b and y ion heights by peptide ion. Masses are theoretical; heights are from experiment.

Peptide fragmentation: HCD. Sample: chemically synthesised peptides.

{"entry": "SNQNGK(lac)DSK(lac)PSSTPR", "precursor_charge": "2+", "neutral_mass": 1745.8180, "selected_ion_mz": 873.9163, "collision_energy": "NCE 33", "mz": [175.119, 202.082, 272.172, 330.141, 373.219, 444.184, 460.251, 501.205, 547.283, 552.252, 644.336, 701.321, 816.348, 830.400, 844.452, 903.380, 931.484, 1046.511, 1103.496, 1246.627, 1303.649, 1417.692, 1545.750], "I": [4, 7, 17, 6, 7, 3, 6, 4, 6, 1, 100, 2, 1, 2, 12, 1, 27, 41, 1, 9, 25, 19, 1], "annotation": ["y1", "b2", "y2", "b3", "y3", "b4", "y4", "b5", "y5", "b9++", "y6", "b6", "b7", "y14++", "y7", "b8", "y8", "y9", "b9", "y10", "y11", "y12", "y13"]}

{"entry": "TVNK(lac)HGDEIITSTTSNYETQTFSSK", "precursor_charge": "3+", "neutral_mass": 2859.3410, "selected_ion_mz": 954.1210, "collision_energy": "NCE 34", "mz": [147.113, 161.092, 201.123, 234.145, 258.145, 315.166, 321.177, 468.245, 477.220, 515.282, 533.762, 569.293, 640.828, 652.341, 697.352, 798.399, 824.390, 927.442, 953.432, 1066.516, 1090.505, 1179.600, 1204.548, 1280.648, 1291.580, 1392.628, 1493.675, 1681.755], "I": [20, 5, 5, 11, 4, 8, 27, 13, 8, 5, 8, 21, 3, 5, 9, 32, 7, 22, 49, 58, 18, 26, 100, 7, 23, 12, 4, 6], "annotation": ["y1", "y3++", "b2", "y2", "b4++", "b3", "y3", "y4", "b8++", "b4", "b9++", "y5", "b11++", "b5", "y6", "y7", "b7", "y8", "b8", "b9", "y9", "b10", "y10", "b11", "y11", "y12", "y13", "y15"]}

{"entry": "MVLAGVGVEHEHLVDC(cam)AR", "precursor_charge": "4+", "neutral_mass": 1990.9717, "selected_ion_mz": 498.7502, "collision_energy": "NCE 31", "mz": [175.119, 231.116, 310.645, 344.200, 406.187, 435.716, 472.259, 474.558, 491.262, 500.237, 507.581, 521.214, 526.588, 550.267, 561.784, 568.767, 587.962, 620.282, 630.314, 633.288, 682.822, 711.333, 727.417, 733.366, 760.867, 789.378, 824.897, 870.425, 881.439, 999.468, 1136.527, 1265.569, 1421.659], "I": [25, 48, 1, 5, 18, 4, 3, 7, 2, 2, 7, 23, 2, 9, 1, 20, 3, 27, 1, 26, 6, 100, 1, 11, 9, 71, 59, 20, 3, 7, 4, 2, 1], "annotation": ["y1", "b2", "y5++", "b3", "y3", "y7++", "b5", "y12+++", "b14+++", "y8++", "y13+++", "y4", "y14+++", "y15+++", "b11++", "y9++", "y16+++", "y5", "b12++", "y10++", "y11++", "y12++", "b8", "y6", "y13++", "y14++", "y15++", "y7", "y16++", "y8", "y9", "y10", "y12"]}

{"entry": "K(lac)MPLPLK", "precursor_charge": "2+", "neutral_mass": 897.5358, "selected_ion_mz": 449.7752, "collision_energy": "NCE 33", "mz": [147.113, 260.197, 284.197, 332.164, 357.250, 429.217, 470.334, 542.301, 567.386, 698.427], "I": [25, 11, 2, 10, 100, 4, 9, 6, 38, 6], "annotation": ["y1", "y2", "y5++", "b2", "y3", "b3", "y4", "b4", "y5", "y6"]}

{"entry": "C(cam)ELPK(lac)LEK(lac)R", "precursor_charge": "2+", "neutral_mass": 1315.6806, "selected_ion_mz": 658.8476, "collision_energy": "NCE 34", "mz": [175.119, 375.235, 457.769, 504.278, 514.311, 617.362, 817.478, 914.531, 1027.615, 1156.657], "I": [24, 10, 33, 7, 4, 11, 8, 100, 17, 2], "annotation": ["y1", "y2", "y6++", "y3", "y7++", "y4", "y5", "y6", "y7", "y8"]}

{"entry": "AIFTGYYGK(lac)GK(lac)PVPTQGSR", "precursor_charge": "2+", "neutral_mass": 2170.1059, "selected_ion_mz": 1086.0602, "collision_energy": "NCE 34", "mz": [175.119, 185.128, 319.172, 332.197, 490.266, 645.331, 744.400, 841.453, 1041.569, 1098.590, 1298.706, 1330.668, 1355.728, 1518.791, 1738.876], "I": [23, 11, 19, 6, 5, 100, 6, 90, 5, 50, 17, 7, 46, 18, 7], "annotation": ["y1", "b2", "y3", "b3", "b5", "y6", "y7", "y8", "y9", "y10", "y11", "b11", "y12", "y13", "y15"]}

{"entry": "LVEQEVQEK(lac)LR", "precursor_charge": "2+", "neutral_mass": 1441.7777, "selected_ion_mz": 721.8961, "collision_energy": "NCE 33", "mz": [175.119, 213.160, 288.203, 342.202, 488.319, 599.304, 617.362, 745.420, 844.489, 973.531, 1101.590, 1230.632, 1329.701], "I": [68, 51, 23, 16, 33, 10, 43, 95, 82, 92, 58, 100, 8], "annotation": ["y1", "b2", "y2", "b3", "y3", "b5", "y4", "y5", "y6", "y7", "y8", "y9", "y10"]}

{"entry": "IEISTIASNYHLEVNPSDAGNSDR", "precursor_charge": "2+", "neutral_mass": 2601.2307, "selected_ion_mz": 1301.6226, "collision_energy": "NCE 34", "mz": [175.119, 243.134, 356.218, 377.178, 443.250, 544.298, 548.242, 619.279, 734.306, 755.848, 918.391, 1029.977, 1032.434, 1092.557, 1131.503, 1229.616, 1260.545, 1342.700, 1373.629, 1471.743, 1510.688, 1570.811, 1673.751, 1787.794, 1874.826, 1945.864], "I": [43, 46, 19, 7, 6, 10, 14, 100, 9, 7, 71, 7, 54, 6, 36, 19, 40, 12, 45, 8, 29, 7, 12, 11, 15, 17], "annotation": ["y1", "b2", "b3", "y3", "b4", "b5", "y5", "y6", "y7", "y14++", "y9", "y19++", "y10", "b10", "y11", "b11", "y12", "b12", "y13", "b13", "y14", "b14", "y15", "y16", "y17", "y18"]}

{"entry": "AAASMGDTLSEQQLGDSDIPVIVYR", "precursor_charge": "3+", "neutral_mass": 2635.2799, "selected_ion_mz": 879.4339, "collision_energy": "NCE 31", "mz": [143.081, 175.119, 214.119, 301.151, 338.182, 373.732, 430.274, 432.191, 437.251, 489.213, 550.335, 604.240, 649.403, 673.869, 705.287, 746.456, 818.371, 859.540, 866.449, 905.403, 974.567, 1034.446, 1061.599, 1162.505, 1176.626, 1233.647, 1290.563, 1346.731, 1403.647, 1474.790, 1602.849, 1777.755, 1890.839], "I": [24, 23, 9, 11, 18, 14, 1, 6, 11, 7, 18, 7, 4, 1, 6, 100, 7, 17, 1, 4, 8, 2, 20, 4, 13, 39, 4, 12, 2, 3, 1, 1, 1], "annotation": ["b2", "y1", "b3", "b4", "y2", "y6++", "y7++", "b5", "y3", "b6", "y4", "b7", "y5", "y12++", "b8", "y6", "b9", "y7", "y15++", "b10", "y8", "b11", "y9", "b12", "y10", "y11", "b13", "y12", "b14", "y13", "y14", "b18", "b19"]}

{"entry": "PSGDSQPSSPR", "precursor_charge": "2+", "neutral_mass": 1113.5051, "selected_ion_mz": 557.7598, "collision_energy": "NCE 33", "mz": [175.119, 185.092, 242.114, 272.172, 357.140, 359.204, 543.289, 671.347], "I": [100, 7, 4, 14, 10, 18, 4, 4], "annotation": ["y1", "b2", "b3", "y2", "b4", "y3", "y5", "y6"]}

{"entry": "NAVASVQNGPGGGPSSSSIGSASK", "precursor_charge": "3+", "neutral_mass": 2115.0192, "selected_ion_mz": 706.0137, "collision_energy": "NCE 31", "mz": [147.113, 186.087, 225.121, 234.145, 285.156, 305.182, 356.193, 392.214, 443.225, 449.235, 504.254, 532.765, 542.293, 561.275, 562.320, 589.786, 638.312, 649.352, 666.823, 670.352, 723.845, 736.384, 784.395, 787.874, 823.416, 837.408, 841.416, 910.448, 916.443, 938.469, 965.977, 995.490, 1007.500, 1052.512, 1064.522, 1109.533, 1121.543, 1178.565, 1275.618, 1332.639, 1446.682], "I": [23, 86, 1, 19, 100, 18, 17, 14, 10, 47, 26, 4, 6, 6, 9, 1, 37, 16, 23, 4, 5, 30, 3, 2, 31, 2, 10, 33, 2, 1, 1, 1, 44, 1, 23, 1, 14, 10, 18, 6, 3], "annotation": ["y1", "b2", "y5++", "y2", "b3", "y3", "b4", "y4", "b5", "y5", "y11++", "y12++", "b6", "y13++", "y6", "y14++", "y15++", "y7", "y16++", "b7", "y17++", "y8", "b8", "y18++", "y9", "y19++", "b9", "y10", "y21++", "b10", "y22++", "b11", "y11", "b12", "y12", "b13", "y13", "y14", "y15", "y16", "y17"]}

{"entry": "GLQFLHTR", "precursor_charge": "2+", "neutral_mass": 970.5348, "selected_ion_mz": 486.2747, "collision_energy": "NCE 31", "mz": [171.113, 175.119, 263.658, 276.167, 299.171, 337.193, 401.222, 413.226, 457.764, 526.310, 673.378, 696.383, 801.437, 914.521], "I": [47, 40, 1, 28, 44, 10, 16, 79, 2, 49, 100, 4, 70, 1], "annotation": ["b2", "y1", "y4++", "y2", "b3", "y5++", "y6++", "y3", "y7++", "y4", "y5", "b6", "y6", "y7"]}

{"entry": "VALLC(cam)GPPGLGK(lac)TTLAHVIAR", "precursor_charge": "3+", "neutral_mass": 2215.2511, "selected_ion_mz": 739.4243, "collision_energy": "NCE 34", "mz": [171.113, 175.119, 246.156, 284.197, 753.444, 801.970, 830.481, 981.584, 1035.566, 1238.722, 1505.880], "I": [5, 18, 2, 5, 3, 8, 4, 3, 100, 4, 4], "annotation": ["b2", "y1", "y2", "b3", "y14++", "y15++", "y16++", "y9", "b11", "y11", "y14"]}